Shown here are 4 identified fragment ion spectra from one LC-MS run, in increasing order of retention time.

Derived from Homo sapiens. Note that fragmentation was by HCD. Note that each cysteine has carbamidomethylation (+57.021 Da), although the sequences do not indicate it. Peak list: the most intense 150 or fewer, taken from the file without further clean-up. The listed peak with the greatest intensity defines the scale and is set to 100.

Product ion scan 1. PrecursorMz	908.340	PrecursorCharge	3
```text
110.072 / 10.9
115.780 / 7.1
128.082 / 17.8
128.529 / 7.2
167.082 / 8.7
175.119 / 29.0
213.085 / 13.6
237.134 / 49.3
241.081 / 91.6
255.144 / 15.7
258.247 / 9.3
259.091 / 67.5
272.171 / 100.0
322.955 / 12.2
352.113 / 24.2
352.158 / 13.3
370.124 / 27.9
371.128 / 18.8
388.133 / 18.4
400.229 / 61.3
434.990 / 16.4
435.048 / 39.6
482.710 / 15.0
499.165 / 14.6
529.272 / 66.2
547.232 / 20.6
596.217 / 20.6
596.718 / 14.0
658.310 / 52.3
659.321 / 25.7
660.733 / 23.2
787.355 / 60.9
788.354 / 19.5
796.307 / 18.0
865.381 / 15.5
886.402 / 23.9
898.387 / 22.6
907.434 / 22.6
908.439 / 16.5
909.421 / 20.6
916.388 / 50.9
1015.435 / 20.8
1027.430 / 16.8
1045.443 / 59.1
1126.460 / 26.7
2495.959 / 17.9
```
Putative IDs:
  EEEEEEEEEEEEEEEEEEQPR - fairly confident
Formula: C106H155N25O59
Monoisotopic mass: 2721.9897 Da
Intensity explained: 58%
Protein match: DDB1- and CUL4-associated factor 8-like protein 2 (DCAF8L2, P0C7V8)
Organism: Homo sapiens
Assignments: [(175.119, "y1"), (241.081, "b2-H2O"), (255.144, "y2-NH3"), (259.091, "b2"), (272.171, "y2"), (370.124, "b3-H2O"), (388.133, "b3"), (400.229, "y3"), (499.165, "b4-H2O"), (529.272, "y4"), (658.310, "y5"), (787.355, "y6"), (788.354, "y6 13C"), (898.387, "y7-H2O"), (916.388, "y7"), (1027.430, "y8-H2O"), (1045.443, "y8")]

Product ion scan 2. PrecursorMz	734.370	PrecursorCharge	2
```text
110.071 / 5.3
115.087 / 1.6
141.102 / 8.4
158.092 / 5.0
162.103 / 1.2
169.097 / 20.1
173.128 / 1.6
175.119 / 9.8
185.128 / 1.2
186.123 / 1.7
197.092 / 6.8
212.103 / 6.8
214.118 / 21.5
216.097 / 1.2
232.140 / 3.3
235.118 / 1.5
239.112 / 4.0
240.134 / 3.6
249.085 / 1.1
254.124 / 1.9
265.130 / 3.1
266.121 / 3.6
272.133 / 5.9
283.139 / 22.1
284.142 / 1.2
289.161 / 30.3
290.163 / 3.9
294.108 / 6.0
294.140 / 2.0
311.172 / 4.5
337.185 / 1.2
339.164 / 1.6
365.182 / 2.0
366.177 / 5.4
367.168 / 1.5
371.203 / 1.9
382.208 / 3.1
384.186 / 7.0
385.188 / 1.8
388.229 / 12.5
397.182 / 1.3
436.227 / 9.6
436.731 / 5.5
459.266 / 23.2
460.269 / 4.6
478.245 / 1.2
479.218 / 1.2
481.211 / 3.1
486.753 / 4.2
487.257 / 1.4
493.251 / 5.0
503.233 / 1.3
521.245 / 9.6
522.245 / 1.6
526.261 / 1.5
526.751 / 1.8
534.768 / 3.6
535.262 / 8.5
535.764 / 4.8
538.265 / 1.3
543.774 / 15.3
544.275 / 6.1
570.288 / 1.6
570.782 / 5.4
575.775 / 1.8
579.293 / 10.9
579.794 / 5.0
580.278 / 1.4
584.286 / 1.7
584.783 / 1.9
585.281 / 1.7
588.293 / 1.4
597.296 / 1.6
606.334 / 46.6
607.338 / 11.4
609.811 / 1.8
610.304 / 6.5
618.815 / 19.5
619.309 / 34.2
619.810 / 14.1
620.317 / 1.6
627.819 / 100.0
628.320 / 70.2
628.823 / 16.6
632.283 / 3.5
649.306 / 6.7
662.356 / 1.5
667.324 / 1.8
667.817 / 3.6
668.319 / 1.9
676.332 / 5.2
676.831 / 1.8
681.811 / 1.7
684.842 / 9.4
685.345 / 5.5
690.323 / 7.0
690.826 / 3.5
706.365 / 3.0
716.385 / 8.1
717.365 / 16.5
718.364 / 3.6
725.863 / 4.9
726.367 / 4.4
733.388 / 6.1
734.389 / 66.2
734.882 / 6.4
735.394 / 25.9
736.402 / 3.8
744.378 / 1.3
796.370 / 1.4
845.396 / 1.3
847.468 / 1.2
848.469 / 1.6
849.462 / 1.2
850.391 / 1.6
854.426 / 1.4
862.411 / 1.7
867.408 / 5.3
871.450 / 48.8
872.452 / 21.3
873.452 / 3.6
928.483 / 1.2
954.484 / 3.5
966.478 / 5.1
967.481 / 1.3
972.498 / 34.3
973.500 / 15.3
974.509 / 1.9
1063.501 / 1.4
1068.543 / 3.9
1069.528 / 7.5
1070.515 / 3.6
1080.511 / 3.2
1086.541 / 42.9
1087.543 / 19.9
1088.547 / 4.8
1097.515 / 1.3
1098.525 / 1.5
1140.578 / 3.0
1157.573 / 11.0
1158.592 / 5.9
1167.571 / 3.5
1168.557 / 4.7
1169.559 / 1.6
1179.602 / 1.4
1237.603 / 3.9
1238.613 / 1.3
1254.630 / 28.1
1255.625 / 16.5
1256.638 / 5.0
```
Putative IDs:
  VNPANTHQFAVGGR - fairly confident
Formula: C63H98N22O19
Monoisotopic mass: 1466.7379 Da
Intensity explained: 76%
Protein match: DDB1- and CUL4-associated factor 8 (DCAF8, Q5TAQ9)
Organism: Homo sapiens
Assignments: [(110.071, "immonium H"), (141.102, "internal PA-CO"), (158.092, "y1-NH3"), (169.097, "internal PA"), (175.119, "y1"), (186.123, "a2"), (197.092, "b2-NH3"), (212.103, "internal NP"), (214.118, "b2"), (216.097, "internal NT"), (232.140, "y2"), (239.112, "internal TH"), (272.133, "y3-NH3"), (283.139, "internal NPA"), (284.142, "internal NPA 13C"), (289.161, "y3"), (290.163, "y3 13C"), (311.172, "b3"), (365.182, "b4-NH3"), (367.168, "internal THQ"), (371.203, "y4-NH3"), (382.208, "b4"), (384.186, "internal PANT"), (385.188, "internal PANT 13C"), (388.229, "y4"), (397.182, "internal NPAN"), (436.227, "y8^2"), (436.731, "y8^2 13C"), (459.266, "y5"), (460.269, "y5 13C"), (479.218, "b5-NH3"), (481.211, "internal NTHQ"), (486.753, "y9^2"), (487.257, "y9^2 13C"), (521.245, "internal PANTH"), (522.245, "internal PANTH 13C"), (534.768, "y10-H2O^2"), (535.262, "y10-NH3^2"), (535.764, "y10-NH3^2 13C"), (543.774, "y10^2"), (544.275, "y10^2 13C"), (570.288, "y11-H2O^2"), (570.782, "y11-NH3^2"), (579.293, "y11^2"), (579.794, "y11^2 13C"), (597.296, "b6"), (606.334, "y6"), (607.338, "y6 13C"), (619.309, "y12-NH3^2"), (619.810, "y12-NH3^2 13C"), (620.317, "y12-NH3^2 13C2"), (627.819, "y12^2"), (628.320, "y12^2 13C"), (628.823, "y12^2 13C2"), (649.306, "internal PANTHQ"), (676.332, "y13-NH3^2"), (676.831, "y13-NH3^2 13C"), (684.842, "y13^2"), (685.345, "y13^2 13C"), (717.365, "y7-NH3"), (718.364, "y7-NH3 13C"), (725.863, "prec-NH3^2"), (726.367, "prec-NH3^2 13C"), (854.426, "y8-NH3"), (862.411, "b8"), (871.450, "y8"), (872.452, "y8 13C"), (873.452, "y8 13C2"), (954.484, "y9-H2O"), (972.498, "y9"), (973.500, "y9 13C"), (974.509, "y9 13C2"), (1063.501, "b10-NH3"), (1080.511, "b10"), (1086.541, "y10"), (1087.543, "y10 13C"), (1088.547, "y10 13C2"), (1157.573, "y11"), (1237.603, "y12-NH3"), (1238.613, "y12-NH3 13C"), (1254.630, "y12"), (1255.625, "y12 13C"), (1256.638, "y12 13C2")]

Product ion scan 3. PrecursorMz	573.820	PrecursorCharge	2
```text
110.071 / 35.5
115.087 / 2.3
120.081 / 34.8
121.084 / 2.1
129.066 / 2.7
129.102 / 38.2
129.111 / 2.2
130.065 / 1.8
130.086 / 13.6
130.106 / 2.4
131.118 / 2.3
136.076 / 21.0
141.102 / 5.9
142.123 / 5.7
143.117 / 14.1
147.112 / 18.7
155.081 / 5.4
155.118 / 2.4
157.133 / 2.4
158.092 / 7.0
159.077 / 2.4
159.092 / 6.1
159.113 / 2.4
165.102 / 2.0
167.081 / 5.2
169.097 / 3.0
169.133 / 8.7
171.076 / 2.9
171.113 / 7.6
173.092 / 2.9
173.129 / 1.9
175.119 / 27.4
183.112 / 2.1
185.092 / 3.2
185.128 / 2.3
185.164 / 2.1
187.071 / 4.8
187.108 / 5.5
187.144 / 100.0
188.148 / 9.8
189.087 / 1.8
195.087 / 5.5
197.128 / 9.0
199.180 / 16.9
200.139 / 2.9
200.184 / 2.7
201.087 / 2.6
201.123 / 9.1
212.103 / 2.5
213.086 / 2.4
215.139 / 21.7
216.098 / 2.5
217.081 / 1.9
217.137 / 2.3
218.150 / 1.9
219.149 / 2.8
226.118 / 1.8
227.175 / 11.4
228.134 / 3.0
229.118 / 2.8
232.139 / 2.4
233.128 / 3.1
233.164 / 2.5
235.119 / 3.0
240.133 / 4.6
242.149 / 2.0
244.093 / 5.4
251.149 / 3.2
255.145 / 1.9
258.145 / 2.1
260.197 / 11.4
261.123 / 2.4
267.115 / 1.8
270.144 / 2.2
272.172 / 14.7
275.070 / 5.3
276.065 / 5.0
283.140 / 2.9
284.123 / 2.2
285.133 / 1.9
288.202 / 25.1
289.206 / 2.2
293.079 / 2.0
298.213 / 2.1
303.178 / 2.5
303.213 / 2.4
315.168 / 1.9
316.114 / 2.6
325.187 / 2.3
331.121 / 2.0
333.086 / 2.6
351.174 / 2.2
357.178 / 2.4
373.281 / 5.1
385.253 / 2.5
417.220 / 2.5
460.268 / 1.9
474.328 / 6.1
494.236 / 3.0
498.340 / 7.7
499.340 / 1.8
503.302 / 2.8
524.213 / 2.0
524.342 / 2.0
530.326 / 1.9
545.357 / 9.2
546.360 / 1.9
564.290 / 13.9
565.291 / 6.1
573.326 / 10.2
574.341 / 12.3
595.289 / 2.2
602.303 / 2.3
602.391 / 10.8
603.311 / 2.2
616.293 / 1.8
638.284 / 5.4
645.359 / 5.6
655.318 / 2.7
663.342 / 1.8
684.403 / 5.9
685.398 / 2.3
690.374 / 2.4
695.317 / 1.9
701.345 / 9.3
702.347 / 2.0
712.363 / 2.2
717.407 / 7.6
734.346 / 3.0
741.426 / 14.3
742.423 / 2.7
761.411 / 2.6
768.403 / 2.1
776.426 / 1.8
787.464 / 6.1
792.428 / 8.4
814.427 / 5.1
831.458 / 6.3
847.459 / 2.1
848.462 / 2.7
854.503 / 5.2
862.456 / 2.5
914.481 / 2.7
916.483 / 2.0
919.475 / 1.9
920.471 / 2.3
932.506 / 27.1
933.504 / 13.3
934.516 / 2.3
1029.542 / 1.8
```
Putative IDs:
  TITNDGATILK - confident
Formula: C49H87N13O18
Monoisotopic mass: 1145.6292 Da
Intensity explained: 31%
Assignments: [(129.102, "y1-H2O"), (130.086, "y1-NH3"), (147.112, "y1"), (187.144, "a2"), (188.148, "a2 13C"), (197.128, "b2-H2O"), (215.139, "b2"), (244.093, "internal DGA"), (260.197, "y2"), (373.281, "y3"), (474.328, "y4"), (602.391, "y6"), (717.407, "y7"), (814.427, "y8-NH3"), (831.458, "y8"), (932.506, "y9")]
Probable second peptide in the scan: DPATATSVDLR (2+), giving y1 175.119, b2 213.086, b3 284.123, y2 288.202, y6 690.374, y7 761.411, y9 933.504

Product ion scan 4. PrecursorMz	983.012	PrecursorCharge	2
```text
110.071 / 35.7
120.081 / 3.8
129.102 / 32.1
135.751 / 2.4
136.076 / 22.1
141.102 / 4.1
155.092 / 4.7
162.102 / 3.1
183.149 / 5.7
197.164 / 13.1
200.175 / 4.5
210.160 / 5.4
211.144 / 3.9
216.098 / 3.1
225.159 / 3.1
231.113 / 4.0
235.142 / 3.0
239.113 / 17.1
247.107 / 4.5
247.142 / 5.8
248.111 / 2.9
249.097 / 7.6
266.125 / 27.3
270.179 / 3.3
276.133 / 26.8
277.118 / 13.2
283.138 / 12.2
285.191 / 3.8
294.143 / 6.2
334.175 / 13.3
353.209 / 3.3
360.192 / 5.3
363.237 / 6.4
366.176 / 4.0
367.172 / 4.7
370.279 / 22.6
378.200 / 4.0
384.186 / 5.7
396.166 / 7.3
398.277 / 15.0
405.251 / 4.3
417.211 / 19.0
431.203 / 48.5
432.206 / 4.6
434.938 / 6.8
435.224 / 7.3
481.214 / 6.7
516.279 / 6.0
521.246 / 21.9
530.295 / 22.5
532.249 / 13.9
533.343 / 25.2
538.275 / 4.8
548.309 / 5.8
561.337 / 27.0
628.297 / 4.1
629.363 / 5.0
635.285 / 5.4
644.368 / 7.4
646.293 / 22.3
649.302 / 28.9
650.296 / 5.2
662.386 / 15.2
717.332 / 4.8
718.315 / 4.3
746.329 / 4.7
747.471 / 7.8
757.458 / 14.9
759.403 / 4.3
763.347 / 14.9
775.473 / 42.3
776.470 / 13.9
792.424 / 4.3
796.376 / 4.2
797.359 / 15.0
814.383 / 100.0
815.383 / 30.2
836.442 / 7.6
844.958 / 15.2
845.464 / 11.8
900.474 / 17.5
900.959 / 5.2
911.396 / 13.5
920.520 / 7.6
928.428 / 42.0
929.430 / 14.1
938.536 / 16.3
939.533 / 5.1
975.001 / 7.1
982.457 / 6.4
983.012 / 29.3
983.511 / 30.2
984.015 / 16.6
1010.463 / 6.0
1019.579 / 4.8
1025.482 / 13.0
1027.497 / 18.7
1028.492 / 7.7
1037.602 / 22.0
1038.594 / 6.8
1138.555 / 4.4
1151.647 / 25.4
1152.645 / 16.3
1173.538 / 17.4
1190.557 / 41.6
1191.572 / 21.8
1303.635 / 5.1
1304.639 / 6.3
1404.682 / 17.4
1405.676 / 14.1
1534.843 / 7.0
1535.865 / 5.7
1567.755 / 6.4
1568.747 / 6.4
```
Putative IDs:
  KVGLYTIYVNPANTHQF - confident
Formula: C92H137N23O25
Monoisotopic mass: 1964.0156 Da
Intensity explained: 78%
Protein match: DDB1- and CUL4-associated factor 8 (DCAF8, Q5TAQ9)
Organism: Homo sapiens
Assignments: [(110.071, "immonium H"), (120.081, "immonium F"), (136.076, "immonium Y"), (200.175, "a2"), (210.160, "b2-H2O"), (211.144, "b2-NH3"), (216.098, "internal NT"), (239.113, "internal TH"), (266.125, "internal HQ"), (270.179, "internal VGL"), (276.133, "y2-H2O"), (277.118, "y2-NH3"), (283.138, "internal NPA"), (285.191, "b3"), (294.143, "y2"), (334.175, "internal GLY"), (360.192, "internal LYT-H2O"), (367.172, "internal THQ"), (370.279, "a4"), (378.200, "internal LYT"), (384.186, "internal PANT"), (398.277, "b4"), (431.203, "y3"), (432.206, "y3 13C"), (435.224, "internal GLYT"), (481.214, "internal NTHQ"), (521.246, "internal PANTH"), (532.249, "y4"), (533.343, "a5"), (561.337, "b5"), (644.368, "b6-H2O"), (646.293, "y5"), (649.302, "internal PANTHQ"), (662.386, "b6"), (717.332, "y6"), (747.471, "a7"), (757.458, "b7-H2O"), (759.403, "b14-NH3^2"), (775.473, "b7"), (776.470, "b7 13C"), (796.376, "y7-H2O"), (797.359, "y7-NH3"), (814.383, "y7"), (815.383, "y7 13C"), (836.442, "b15^2"), (900.474, "b16^2"), (911.396, "y8-NH3"), (920.520, "b8-H2O"), (928.428, "y8"), (929.430, "y8 13C"), (938.536, "b8"), (939.533, "b8 13C"), (983.012, "prec^2"), (983.511, "prec^2 13C"), (984.015, "prec^2 13C2"), (1010.463, "y9-NH3"), (1019.579, "b9-H2O"), (1027.497, "y9"), (1028.492, "y9 13C"), (1037.602, "b9"), (1151.647, "b10"), (1152.645, "b10 13C"), (1173.538, "y10-NH3"), (1190.557, "y10"), (1303.635, "y11"), (1304.639, "y11 13C"), (1404.682, "y12"), (1405.676, "y12 13C"), (1534.843, "b14"), (1567.755, "y13"), (1568.747, "y13 13C")]